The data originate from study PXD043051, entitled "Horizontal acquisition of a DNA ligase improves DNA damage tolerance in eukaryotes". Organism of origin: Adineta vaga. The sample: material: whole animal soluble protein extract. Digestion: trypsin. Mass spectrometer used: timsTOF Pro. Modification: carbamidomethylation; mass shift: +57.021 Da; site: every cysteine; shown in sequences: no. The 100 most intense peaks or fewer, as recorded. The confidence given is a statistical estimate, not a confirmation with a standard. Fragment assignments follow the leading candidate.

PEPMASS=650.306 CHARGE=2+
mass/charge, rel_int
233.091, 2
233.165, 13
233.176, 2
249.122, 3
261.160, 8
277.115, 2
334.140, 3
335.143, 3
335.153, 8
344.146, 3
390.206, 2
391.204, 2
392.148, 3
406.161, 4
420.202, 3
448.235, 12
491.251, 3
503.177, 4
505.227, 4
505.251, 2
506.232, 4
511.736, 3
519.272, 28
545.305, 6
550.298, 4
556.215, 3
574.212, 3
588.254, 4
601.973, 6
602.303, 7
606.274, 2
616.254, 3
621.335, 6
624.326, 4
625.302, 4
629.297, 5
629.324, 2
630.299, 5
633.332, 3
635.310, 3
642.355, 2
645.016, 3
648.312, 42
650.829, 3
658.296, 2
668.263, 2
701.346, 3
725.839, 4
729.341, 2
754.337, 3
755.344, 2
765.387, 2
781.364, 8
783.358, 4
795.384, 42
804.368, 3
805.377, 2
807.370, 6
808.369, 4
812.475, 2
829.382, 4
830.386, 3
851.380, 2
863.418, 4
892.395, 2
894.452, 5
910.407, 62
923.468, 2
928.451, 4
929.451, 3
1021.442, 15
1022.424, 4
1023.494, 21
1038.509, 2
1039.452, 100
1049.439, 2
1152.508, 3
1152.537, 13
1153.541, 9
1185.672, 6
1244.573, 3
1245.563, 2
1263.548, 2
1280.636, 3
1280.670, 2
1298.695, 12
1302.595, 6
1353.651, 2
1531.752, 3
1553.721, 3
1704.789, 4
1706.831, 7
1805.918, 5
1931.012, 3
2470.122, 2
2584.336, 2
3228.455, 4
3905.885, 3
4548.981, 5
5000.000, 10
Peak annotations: a2+ at 233.165 | b2+ at 261.160 | y2+ at 335.153 | b3+ at 390.206 | int(EDF) at 392.148 | y3+ at 448.235 | b4+ at 505.227 | y4+ at 519.272 | y5-H2O+ at 630.299 | y5+ at 648.312 | y6+ at 795.384 | y7-H2O+ at 892.395 | y7+ at 910.407 | y8-H2O+ at 1021.442 | y8-NH3+ at 1022.424 | y8+ at 1039.452 | y9+ at 1152.537 | y9+ isotope at 1153.541
Top candidate: FLEDFEALCR
Confidence: 0.99
Modified residues: only the fixed ones
Monoisotopic mass: 1298.5965 Da
Bond coverage: 8 of 9
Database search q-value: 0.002
Stretches of unproven order: C9-R10